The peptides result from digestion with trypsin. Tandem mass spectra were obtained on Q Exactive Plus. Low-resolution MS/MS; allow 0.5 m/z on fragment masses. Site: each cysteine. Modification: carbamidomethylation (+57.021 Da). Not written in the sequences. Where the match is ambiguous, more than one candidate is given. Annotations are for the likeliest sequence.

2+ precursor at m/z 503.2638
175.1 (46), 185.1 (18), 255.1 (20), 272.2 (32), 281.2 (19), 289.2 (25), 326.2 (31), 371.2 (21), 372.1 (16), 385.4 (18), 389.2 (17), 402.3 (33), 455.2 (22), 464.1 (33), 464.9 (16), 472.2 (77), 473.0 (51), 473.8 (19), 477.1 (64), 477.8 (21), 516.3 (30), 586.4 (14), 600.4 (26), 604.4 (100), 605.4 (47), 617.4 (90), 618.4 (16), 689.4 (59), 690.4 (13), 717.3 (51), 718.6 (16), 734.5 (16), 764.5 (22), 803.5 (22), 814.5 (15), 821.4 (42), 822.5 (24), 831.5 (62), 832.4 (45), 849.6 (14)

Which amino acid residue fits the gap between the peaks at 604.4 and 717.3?
The spacing comes out at 112.9. That corresponds to leucine or isoleucine (L/I), residue mass 113.1.

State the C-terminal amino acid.
R, that is, arginine.

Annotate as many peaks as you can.
y1 175.1 | b1 185.1 | y2-NH3 272.2 | y2 289.2 | b3-H2O 371.2 | b3 389.2 | y3 402.3 | b4-H2O 472.2 | y4 516.3 | b5-H2O 586.4 | y5-NH3 600.4 | b5 604.4 | b5 isotope 605.4 | y5 617.4 | y5 isotope 618.4 | b6 717.3 | y6 764.5 | y7-H2O or a7 803.5 | b7-NH3 814.5 | y7 821.4 | y7 isotope 822.5 | b7 831.5

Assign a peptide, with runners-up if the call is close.
#1 [+27.9949]-RGFTNINR	good, 90%

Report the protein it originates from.
Large ribosomal subunit protein uL15 (rplO, P19946), residues 64 to 71.

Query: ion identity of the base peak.
At m/z 604.4: b5, corresponding to the first 5 residues (RGFTN), charge 1+.